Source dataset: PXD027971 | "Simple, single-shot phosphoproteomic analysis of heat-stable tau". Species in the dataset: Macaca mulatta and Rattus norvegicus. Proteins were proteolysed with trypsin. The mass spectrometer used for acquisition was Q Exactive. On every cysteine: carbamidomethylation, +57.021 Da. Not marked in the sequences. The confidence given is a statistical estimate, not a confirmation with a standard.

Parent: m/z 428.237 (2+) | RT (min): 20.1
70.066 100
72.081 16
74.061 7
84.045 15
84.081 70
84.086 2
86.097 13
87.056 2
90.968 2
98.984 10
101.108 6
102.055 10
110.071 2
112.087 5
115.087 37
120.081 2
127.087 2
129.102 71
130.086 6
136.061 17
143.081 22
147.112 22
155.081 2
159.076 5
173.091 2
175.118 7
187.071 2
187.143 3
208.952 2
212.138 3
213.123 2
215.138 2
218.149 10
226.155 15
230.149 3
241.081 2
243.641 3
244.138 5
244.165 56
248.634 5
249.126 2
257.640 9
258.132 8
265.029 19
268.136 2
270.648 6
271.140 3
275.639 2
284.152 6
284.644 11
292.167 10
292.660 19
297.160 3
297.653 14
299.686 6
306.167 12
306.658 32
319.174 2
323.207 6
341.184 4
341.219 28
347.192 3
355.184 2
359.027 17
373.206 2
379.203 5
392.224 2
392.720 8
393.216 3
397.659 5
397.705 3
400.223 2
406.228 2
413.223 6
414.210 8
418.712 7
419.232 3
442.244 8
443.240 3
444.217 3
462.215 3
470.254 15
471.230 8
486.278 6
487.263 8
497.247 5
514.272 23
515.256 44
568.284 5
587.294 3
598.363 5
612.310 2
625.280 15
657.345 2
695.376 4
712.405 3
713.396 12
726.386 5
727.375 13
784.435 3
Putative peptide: AAN(+0.98)RTPPK [secure]
Theoretical neutral mass: 854.4610 Da
Cleavages seen: 7 of 7
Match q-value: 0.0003
Order not shown by the fragments: none
Annotated peaks: 70.07: imm(P), 74.06: imm(T), 84.08: imm(K-NH3), 101.11: imm(K), 112.09: imm(R-NH3), 115.09: a2, 129.10: y1-H2O, 130.09: y1-NH3, 143.08: b2, 147.11: y1, 159.08: int(AN(+0.98)-CO), 187.07: int(AN(+0.98)), 213.12: y4-NH3^2, 226.16: y2-H2O, 241.08: b3-NH3, 244.17: y2, 249.13: b5-H2O^2, 258.13: b5^2, 297.65: b6-H2O^2, 299.69: y5^2, 306.66: b6^2, 323.21: y3-H2O, 341.22: y3, 355.18: b7^2, 392.72: y7^2, 414.21: b4, 419.23: parent-H2O^2, 444.22: int(AN(+0.98)RT), 487.26: a5, 497.25: b5-H2O, 515.26: b5, 598.36: y5, 612.31: b6, 695.38: y6-H2O, 713.40: y6, 784.44: y7